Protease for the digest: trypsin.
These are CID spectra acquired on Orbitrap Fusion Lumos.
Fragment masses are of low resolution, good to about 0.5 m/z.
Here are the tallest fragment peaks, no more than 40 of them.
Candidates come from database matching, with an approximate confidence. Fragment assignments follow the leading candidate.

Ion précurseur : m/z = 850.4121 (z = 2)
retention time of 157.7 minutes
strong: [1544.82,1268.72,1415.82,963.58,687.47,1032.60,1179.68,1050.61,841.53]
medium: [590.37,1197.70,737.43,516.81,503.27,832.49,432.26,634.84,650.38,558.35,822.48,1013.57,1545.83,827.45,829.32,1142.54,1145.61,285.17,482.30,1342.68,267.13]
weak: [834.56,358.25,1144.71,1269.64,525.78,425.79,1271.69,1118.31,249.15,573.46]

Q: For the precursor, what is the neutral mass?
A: Mass (neutral) 1698.810 Da, computed as (m/z − 1.00728) × 2.

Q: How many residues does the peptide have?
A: It contains 12 residues.

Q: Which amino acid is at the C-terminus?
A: H = histidine.

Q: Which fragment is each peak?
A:
285.17,y2
432.26,y3
503.27,y4
650.38,y5
737.43,y6
425.79,y7²⁺
1013.57,y8
1142.54,y9
1271.69,y10
1342.68,y11
358.25,b1
558.35,b3
687.47,b4
963.58,b6
1050.61,b7
1197.70,b8
1268.72,b9
1415.82,b10
1544.82,b11
267.13,y2-H2O
1032.60,b7-H2O
1179.68,b8-H2O
822.48,a5
832.49,b5-H2O or y7-H2O
841.53,prec-H2O²⁺
1269.64,b9 iso1
1545.83,b11 iso1

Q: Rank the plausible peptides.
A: (+229.16)-QAEEYLSFAFEH [0.99]

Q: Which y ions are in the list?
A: y2, y3, y4, y5, y6, y7, y8, y9, y10 and y11.

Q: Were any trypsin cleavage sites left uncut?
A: No missed cleavages.